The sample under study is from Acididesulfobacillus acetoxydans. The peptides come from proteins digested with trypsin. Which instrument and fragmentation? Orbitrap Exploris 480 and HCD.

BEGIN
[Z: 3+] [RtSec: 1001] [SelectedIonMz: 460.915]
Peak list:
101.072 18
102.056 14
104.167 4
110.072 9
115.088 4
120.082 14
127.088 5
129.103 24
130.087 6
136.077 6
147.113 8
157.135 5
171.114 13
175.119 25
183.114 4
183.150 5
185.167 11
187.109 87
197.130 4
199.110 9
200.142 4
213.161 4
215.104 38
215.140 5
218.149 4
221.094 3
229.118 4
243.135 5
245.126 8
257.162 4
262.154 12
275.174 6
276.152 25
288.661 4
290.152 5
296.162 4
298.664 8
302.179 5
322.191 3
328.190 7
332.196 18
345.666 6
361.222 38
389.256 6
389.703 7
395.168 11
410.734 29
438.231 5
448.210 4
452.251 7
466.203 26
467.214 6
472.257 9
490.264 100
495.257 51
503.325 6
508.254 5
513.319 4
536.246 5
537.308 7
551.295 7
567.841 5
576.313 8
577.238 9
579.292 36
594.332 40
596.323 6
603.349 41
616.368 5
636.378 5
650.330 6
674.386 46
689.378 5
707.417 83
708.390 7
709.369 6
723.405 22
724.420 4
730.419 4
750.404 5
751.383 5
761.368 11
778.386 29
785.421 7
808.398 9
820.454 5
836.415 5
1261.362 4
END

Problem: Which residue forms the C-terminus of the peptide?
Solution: Arginine (R).

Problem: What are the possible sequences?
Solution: AGHEALQALEVSR (99%)

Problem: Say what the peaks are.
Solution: a2 101.072; imm(E) 102.056; imm(H) 110.072; y1 175.119; y2-17 245.126; y2 262.154; b6^2 290.152; y5^2 302.179; b7-17^2 345.666; y3 361.222; b8^2 389.703; b4 395.168; b5 466.203; y4-18 472.257; y4 490.264; b11-18^2 551.295; b6 579.292; y5 603.349; y6 674.386; b8-17 761.368; b8 778.386; y7-17 785.421
Apparently also in the isolation window: DVLVYGGAK [z=2] - y1 147.113; b2 215.104; y2 218.149; y3 275.174; b3 328.190; y4 332.196; y5 495.257; y7 707.417